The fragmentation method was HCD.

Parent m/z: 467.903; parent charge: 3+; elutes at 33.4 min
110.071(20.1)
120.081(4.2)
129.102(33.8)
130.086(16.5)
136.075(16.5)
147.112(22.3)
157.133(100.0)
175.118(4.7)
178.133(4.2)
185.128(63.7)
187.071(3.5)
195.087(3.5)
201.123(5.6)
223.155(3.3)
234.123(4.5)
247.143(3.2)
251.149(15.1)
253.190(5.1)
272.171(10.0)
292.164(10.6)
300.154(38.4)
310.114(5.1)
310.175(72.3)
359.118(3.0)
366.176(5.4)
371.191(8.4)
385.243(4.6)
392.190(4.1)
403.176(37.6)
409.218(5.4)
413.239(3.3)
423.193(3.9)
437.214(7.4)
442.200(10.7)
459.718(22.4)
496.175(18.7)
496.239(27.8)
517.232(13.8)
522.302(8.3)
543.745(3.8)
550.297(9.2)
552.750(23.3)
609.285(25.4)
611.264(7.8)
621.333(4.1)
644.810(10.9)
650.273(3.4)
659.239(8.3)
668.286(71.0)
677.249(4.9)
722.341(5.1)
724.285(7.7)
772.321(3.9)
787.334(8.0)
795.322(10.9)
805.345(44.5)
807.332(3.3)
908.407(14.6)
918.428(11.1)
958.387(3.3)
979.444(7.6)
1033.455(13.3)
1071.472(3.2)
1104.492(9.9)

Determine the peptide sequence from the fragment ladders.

The neutral mass is 1400.687 Da for the 3+ precursor at m/z 467.903.

y ladder (C-terminus first), start = water + proton (19.018):
y1 147.112: +128.094 = K
y2 310.175: +163.063 = Y
y ion 496.239: +186.064 = possibly W, or A + D, or E + G
y ion 611.264: +115.025 = D
y ion 668.286: +57.022 = G
y ion 805.345: +137.059 = H
y ion 918.428: +113.083 = L/I
y ion 1033.455: +115.027 = D
y ion 1104.492: +71.037 = A
Delta (MH+ - last y): 297.20 = unidentified residues

Together the steps give [gap 297.20]ADLHGD[gap 186.064]YK, with each open stretch written as its mass. L stands for leucine or isoleucine, which have the same mass.

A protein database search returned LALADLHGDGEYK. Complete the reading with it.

297.20 = LAL (calculated 297.205)
186.064 = GE (calculated 186.064)
Peptide mass: 1400.694 Da (calculated).

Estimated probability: 0.99
Labelled peaks: 110.071 immonium H | 129.102 y(1)-H2O | 130.086 y(1)-NH3 | 136.075 immonium Y | 147.112 y(1) | 157.133 a(2) | 185.128 b(2) | 187.071 internal AD | 195.087 internal HG | 223.155 internal LH-CO | 251.149 internal LH | 292.164 y(2)-H2O | 300.154 internal LAD | 310.114 internal HGD | 310.175 y(2) | 359.118 internal GDGE | 366.176 internal DLH | 371.191 internal ALAD | 403.176 y(7)^2+ | 413.239 internal LADL | 437.214 internal ADLH | 459.718 y(8)^2+ | 496.239 y(4) | 517.232 y(9)^2+ | 543.745 y(10)-H2O^2+ | 552.750 y(10)^2+ | 609.285 y(11)^2+ | 611.264 y(5) | 644.810 y(12)^2+ | 650.273 y(6)-H2O | 668.286 y(6) | 787.334 y(7)-H2O | 805.345 y(7) | 918.428 y(8) | 1033.455 y(9) | 1104.492 y(10)